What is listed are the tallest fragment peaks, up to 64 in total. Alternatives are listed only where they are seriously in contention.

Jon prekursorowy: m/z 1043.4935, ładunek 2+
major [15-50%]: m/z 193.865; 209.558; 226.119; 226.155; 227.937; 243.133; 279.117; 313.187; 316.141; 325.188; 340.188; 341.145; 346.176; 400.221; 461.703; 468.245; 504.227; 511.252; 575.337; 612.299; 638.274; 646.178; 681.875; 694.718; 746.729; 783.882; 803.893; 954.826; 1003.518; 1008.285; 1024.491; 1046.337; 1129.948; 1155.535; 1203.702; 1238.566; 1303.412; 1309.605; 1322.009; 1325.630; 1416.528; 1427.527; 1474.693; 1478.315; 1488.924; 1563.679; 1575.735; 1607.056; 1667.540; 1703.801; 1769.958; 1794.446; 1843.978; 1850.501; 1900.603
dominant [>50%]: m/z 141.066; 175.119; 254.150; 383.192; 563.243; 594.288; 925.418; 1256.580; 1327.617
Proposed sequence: (+43.01)-PLEQTFATMVSSLGSGMMR
How sure: very strong
PTMs: carbamylation on the N-terminus
Monoisotopic mass: 2084.9693 Da
Mass error: +1.5 ppm
From protein: Phosphatidylinositol-3-phosphatase SAC1 (SACM1L, Q9NTJ5)
Residues: 316-334
Fragment matches: 254.15 (b2), 594.29 (b5-H2O), 1327.62 (y13), 563.24 (y5-H2O), 141.07 (b1), 383.19 (b3), 1256.58 (y12), 925.42 (y9), 175.12 (y1), 1474.69 (y14), 1575.74 (y15), 612.30 (b5), 638.27 (y6), 226.16 (a2), 1155.54 (y11), 1024.49 (y10), 1703.80 (y16), 243.13 (internal LE), 511.25 (b4), 1309.61 (y13-H2O), 1238.57 (y12-H2O)

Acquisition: Species: Homo sapiens. The sample: clinical group: histologically normal; time: adult; material: CD4+ T cells; extract: basic reversed-phase peptide fractionation; method: basic reversed-phase fractionation, LTQ Orbitrap Elite; fraction: 03. Digested with trypsin. Fragmentation mode: HCD.